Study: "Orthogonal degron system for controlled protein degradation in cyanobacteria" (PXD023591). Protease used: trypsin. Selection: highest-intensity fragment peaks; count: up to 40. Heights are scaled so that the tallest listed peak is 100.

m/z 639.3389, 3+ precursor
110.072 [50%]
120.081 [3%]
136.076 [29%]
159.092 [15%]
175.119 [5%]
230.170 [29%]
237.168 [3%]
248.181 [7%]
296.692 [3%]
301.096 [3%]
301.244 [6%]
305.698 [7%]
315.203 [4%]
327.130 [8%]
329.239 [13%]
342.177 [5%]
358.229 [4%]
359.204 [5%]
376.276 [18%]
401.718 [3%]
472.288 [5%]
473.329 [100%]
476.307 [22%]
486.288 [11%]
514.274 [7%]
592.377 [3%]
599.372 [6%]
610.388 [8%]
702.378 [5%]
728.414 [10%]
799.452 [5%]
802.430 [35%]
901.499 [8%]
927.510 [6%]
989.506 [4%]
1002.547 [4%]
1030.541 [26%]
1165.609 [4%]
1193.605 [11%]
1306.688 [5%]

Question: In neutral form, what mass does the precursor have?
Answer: The expression (m/z − 1.00728) × 3 evaluates to 1914.995 Da.

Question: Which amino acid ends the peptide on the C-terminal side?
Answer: R (arginine).

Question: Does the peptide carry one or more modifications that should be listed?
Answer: Yes, modified as follows: a TMT 6/10/11-plex tag on the N-terminus.

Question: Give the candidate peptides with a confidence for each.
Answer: [+229.1629]-QQIEAQWTTELPSR (0.99)

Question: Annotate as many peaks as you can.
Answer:
- 159.092: W immonium
- 175.119: y1+
- 230.170: whole tag
- 342.177: y3-NH3+
- 358.229: b1+
- 359.204: y3+
- 472.288: y4+
- 486.288: b2+
- 599.372: b3+
- 702.378: y6+
- 728.414: b4+
- 799.452: b5+
- 927.510: b6+
- 989.506: y8+
Looks chimeric with: [+229.1629]-VFPGGDVEYLHPK[+229.1629] (3+), giving y1+ 376.276, y2+ 473.329, b2+ 476.307, y3+ 610.388, b6+ 802.430, b7+ 901.499, b8+ 1030.541, b9+ 1193.605, b10+ 1306.688